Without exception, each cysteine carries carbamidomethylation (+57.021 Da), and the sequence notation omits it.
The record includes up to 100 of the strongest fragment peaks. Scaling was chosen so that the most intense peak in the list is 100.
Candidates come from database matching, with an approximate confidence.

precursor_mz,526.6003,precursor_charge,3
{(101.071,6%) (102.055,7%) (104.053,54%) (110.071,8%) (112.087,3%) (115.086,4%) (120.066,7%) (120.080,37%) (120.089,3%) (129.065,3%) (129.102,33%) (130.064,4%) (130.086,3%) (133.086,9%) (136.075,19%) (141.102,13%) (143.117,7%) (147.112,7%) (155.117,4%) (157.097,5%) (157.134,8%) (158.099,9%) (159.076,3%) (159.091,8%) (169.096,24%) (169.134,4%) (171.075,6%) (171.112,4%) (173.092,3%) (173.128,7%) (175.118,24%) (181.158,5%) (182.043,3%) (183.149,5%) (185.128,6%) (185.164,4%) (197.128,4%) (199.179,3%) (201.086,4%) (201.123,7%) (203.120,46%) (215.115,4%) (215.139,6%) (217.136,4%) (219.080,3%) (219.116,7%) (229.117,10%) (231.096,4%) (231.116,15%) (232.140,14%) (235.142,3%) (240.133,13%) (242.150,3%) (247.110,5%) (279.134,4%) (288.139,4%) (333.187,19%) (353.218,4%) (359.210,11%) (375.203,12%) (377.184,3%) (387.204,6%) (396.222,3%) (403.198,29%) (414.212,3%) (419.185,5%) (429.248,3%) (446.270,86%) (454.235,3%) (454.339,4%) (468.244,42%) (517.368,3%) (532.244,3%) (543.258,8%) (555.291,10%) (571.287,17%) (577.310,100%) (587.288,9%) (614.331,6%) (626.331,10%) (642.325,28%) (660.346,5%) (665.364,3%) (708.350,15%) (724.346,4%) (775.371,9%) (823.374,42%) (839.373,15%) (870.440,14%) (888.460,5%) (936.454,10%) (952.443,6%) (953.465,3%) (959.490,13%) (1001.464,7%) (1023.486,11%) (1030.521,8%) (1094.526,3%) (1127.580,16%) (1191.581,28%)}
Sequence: MVGVPAALDM(ox)MLTGR (90%); else M(ox)VGVPAALDMMLTGR (5%)
Too few site-determining ions to place the modification firmly.
Cleavages seen: 13 of 14
Protein: Trifunctional enzyme subunit alpha, mitochondrial (HADHA, P40939)
Observed mass: 1576.779 Da
Stretches of unproven order: M1-V2
Peak identities (first sequence): 104.053 M immonium | 112.087 R-NH3 immonium | 129.102 int. VG-CO | 141.102 int. PA-CO | 157.097 int. VG | 157.134 int. AL-CO | 159.076 int. TG | 169.096 int. PA | 169.134 int. VP-CO | 175.118 y1 | 185.128 int. AL | 197.128 int. VP | 201.123 int. LD-CO | 203.120 a2 | 215.115 y2-NH3 | 215.139 int. LT | 229.117 int. LD | 231.116 b2 | 232.140 y2 | 240.133 int. PAA | 288.139 b3 | 333.187 y3 | 353.218 int. VGVP | 359.210 a4 | 387.204 b4 | 403.198 int. MLTG | 429.248 y4-NH3 | 446.270 y4 | 468.244 int. PAALD | 555.291 b6 | 577.310 y5 | 587.288 y11-H2O^2 | 626.331 b7 | 660.346 y6-CH4SO | 724.346 y6 | 775.371 y7-CH4SO | 839.373 y7 | 888.460 y8-CH4SO | 959.490 y9-CH4SO | 1001.464 b10 | 1023.486 y9 | 1094.526 y10 | 1127.580 y11-CH4SO | 1191.581 y11

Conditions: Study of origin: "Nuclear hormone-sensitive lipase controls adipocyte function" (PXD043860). The biological material was derived from Homo sapiens. Digestion enzyme: trypsin. The mass spectrometer used for acquisition was Q Exactive. Charge deconvolution was applied to those fragments whose charge was readable.